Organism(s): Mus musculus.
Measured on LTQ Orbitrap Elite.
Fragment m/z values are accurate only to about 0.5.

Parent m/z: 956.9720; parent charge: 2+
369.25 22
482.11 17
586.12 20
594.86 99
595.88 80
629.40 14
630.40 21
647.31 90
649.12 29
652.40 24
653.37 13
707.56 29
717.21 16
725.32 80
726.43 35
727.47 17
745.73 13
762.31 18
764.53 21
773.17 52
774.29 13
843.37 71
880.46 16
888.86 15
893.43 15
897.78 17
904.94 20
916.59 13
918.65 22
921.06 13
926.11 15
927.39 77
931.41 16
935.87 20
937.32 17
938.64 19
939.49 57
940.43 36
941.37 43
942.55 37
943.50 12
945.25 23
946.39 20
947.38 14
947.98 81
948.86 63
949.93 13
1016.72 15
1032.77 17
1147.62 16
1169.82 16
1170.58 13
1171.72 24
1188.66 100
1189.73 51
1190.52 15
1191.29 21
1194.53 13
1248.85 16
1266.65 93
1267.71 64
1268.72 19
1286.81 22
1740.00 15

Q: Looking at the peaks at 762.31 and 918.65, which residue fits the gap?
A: The peaks are 156.34 apart, matching arginine (R) with residue mass 156.10.

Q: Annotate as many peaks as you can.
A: y6 at 647.31, y7 +D at 762.31, y8 +R at 918.65, y9 +N at 1032.77, y11 +VG at 1188.66, y11++ at 594.86, y12++ +D at 652.40, y14++ +LK at 773.17, b3 +[-17.0265]-QQE at 369.25, b4 +L at 482.11, b6 +KD at 725.32, b11 at 1266.65, y6-H2O at 629.40, y6-NH3 at 630.40, b6-H2O or y13-H2O++ at 707.56, p-H2O++ at 947.98, b6 isotope at 726.43, y11 isotope at 1189.73, b11 isotope at 1267.71

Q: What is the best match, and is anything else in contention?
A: [-17.0265]-QQELKDVGNRDQMAAAR (prob. 0.99)

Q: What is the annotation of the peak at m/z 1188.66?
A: The peak at m/z 1188.66 comes from y11, that is, the last 11 residues (VGNRDQMAAAR), charge 1+.

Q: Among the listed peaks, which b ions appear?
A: b3, b4, b6 and b11.

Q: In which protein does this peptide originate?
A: Catenin alpha-1 (Ctnna1, P26231), residues 195 to 211.

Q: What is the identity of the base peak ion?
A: At m/z 1188.66 the ion is y11, which denotes the last 11 residues (VGNRDQMAAAR), charge 1+.